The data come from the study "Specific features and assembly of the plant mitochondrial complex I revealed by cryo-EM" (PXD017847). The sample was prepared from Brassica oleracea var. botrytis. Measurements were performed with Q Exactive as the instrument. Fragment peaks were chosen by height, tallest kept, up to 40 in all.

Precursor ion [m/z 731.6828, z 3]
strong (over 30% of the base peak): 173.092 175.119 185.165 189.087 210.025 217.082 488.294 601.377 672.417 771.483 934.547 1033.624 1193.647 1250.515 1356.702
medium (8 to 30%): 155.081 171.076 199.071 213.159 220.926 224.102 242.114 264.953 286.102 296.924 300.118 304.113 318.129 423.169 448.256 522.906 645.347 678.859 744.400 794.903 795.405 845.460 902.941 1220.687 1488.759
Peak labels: y1 +R (175.119); y4 +GQK (488.294); y5 +I (601.377); y6 +A (672.417); y7 +V (771.483); y8 +Y (934.547); y9 +V (1033.624); y10 +C(+57.02) (1193.647); y11 +Y (1356.702); y11^2 (678.859); y13^2 +TM (794.903); y15^2 +SE (902.941); b2 +AT (173.092); b2-H2O (155.081); b3-H2O (242.114); TS-H2O internal (171.076); TS internal (189.087); SE-H2O internal (199.071); SE internal (217.082); SES-H2O internal (286.102); TSE-H2O internal (300.118); SES internal (304.113); TSE internal (318.129); YC(+57.02)V internal (423.169); y13^2 M+1 (795.405)
Assignment: ATSESETMYC(+57.02)VYVAIGQKR
Certainty: high
Precursor mass error: +1.1 ppm | Precursor neutral mass: 2192.027 Da | Residues whose order the peaks leave open: A1-T2, S3-E4, S5-E6, T7-M8, G16-K18